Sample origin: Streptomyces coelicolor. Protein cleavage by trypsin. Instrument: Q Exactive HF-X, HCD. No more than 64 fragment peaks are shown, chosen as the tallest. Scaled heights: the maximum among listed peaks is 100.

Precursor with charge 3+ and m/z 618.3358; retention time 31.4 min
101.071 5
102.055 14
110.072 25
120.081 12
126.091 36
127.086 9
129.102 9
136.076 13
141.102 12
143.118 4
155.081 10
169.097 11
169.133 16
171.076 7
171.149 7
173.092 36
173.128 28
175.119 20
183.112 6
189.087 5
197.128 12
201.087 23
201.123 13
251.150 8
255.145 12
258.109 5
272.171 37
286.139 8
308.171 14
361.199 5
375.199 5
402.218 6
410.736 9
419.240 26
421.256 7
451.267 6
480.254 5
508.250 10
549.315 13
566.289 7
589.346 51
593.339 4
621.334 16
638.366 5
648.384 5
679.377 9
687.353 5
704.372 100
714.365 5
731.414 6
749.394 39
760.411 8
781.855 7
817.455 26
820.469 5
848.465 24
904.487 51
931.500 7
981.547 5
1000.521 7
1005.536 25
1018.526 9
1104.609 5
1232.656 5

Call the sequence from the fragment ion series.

Charge 3+ and m/z 618.3358 put the neutral mass of the precursor at 1851.986 Da.

The y ladder begins at 19.018 (water plus a proton) and is read from the C-terminus:
y1 175.119: +156.101 = R
y2 272.171: +97.052 = P
y3 419.240: +147.069 = F
y? 589.346: +170.106 = maybe A + V, or G + L/I; order not shown
y? 704.372: +115.026 = D
y? 817.455: +113.083 = L/I
y? 904.487: +87.032 = S
y? 1005.536: +101.049 = T
y? 1104.609: +99.073 = V
y? 1232.656: +128.047 = Q
What is left from the last y ion to MH+: 620.34 = a gap (residues unknown)

b fragments, read from the N-terminus, starting with one proton (1.007):
b2 201.087: +200.080 = maybe A + E; order not shown
b3 258.109: +57.022 = G
b5 508.250: +250.141 = maybe H + L/I; order not shown
b6 621.334: +113.084 = L/I
b7 749.394: +128.060 = Q
b8 848.465: +99.071 = V

That gives [200.080 Da]G[250.141 Da]LQVTSLD[170.106 Da]FPR; these steps do not settle the rest. Each L may be isoleucine.

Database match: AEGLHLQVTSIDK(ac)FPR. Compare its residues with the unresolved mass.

200.080 Da is AE, whose residues add up to 200.080.
250.141 Da is LH, whose residues add up to 250.143.
170.106 Da is K(ac), whose residues add up to 170.106.
Whole peptide: calculated 1851.984 Da, measured 1851.986.

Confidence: very high
Explained peaks: y1 +R at 175.119, y2 +P at 272.171, y3 +F at 419.240, y4 +K(ac) at 589.346, y5 +D at 704.372, y6 +I at 817.455, y7 +S at 904.487, y8 +T at 1005.536, y9 +V at 1104.609, y10 +Q at 1232.656, b2 +AE at 201.087, b3 +G at 258.109, b5 +LH at 508.250, b6 +L at 621.334, b7 +Q at 749.394, b7^2 at 375.199, b8 +V at 848.465, y2-NH3 at 255.145, y3-NH3 at 402.218, b9-H2O at 931.500, b10-H2O at 1018.526, a2 at 173.092, a5 at 480.254, a6 at 593.339, a8 at 820.469, internal TS-H2O at 171.076, internal VT-CO at 173.128, internal VT-H2O at 183.112, internal TS at 189.087, internal VT at 201.123, internal LH at 251.150, internal DK(ac) at 286.139, internal GLH at 308.171, internal GLHL at 421.256, imm(Q) at 101.071, imm(E) at 102.055, imm(H) at 110.072, imm(F) at 120.081, imm(K(ac)-NH3) at 126.091, imm(K(ac)) at 143.118